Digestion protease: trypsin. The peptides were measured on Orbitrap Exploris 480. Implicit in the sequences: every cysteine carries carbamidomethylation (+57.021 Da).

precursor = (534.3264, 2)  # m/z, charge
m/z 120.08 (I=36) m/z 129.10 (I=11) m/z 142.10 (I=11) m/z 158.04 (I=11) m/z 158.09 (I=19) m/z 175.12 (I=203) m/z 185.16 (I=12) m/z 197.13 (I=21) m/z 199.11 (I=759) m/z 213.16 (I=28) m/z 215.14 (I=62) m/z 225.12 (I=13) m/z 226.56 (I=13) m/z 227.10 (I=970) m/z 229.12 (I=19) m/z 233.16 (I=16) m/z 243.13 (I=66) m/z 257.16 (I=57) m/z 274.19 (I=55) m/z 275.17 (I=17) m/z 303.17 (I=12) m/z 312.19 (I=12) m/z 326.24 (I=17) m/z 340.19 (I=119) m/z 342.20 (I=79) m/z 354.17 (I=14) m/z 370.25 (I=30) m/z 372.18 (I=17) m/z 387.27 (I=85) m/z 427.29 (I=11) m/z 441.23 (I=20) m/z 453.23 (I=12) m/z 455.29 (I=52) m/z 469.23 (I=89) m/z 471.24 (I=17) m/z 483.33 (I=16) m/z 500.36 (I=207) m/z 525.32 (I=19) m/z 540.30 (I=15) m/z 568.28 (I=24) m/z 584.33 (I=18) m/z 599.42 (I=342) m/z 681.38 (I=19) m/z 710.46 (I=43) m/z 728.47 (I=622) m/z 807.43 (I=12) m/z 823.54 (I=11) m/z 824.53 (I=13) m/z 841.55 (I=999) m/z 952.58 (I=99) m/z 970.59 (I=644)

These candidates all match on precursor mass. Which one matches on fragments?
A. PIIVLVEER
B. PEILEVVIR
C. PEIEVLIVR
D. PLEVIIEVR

C (PEIEVLIVR). Matched b and y ion counts: 2 for A, 8 for B, 12 for C and 5 for D.

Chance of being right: 99%
Matched peaks: 841.55 y7 | 227.10 b2 | 199.11 a2 | 970.59 y8 | 728.47 y6 | 599.42 y5 | 500.36 y4 | 175.12 y1 | 340.19 b3 | 952.58 y8-H2O | 469.23 b4 | 387.27 y3 | 342.20 int(IEV) | 243.13 int(EI) | 215.14 int(EI-CO) | 257.16 y2-NH3 | 274.19 y2 | 455.29 int(IEVL) | 710.46 y6-H2O | 370.25 y3-NH3 | 213.16 int(VL) | 441.23 a4 | 229.12 int(EV) | 525.32 p-H2O(2+) | 158.09 y1-NH3 | 681.38 b6 | 326.24 int(VLI) | 372.18 int(EIE) | 471.24 int(EIEV) | 483.33 y4-NH3 | 354.17 int(EIE-H2O) | 225.12 int(EI-H2O) | 185.16 int(VL-CO) | 312.19 a3 | 823.54 y7-H2O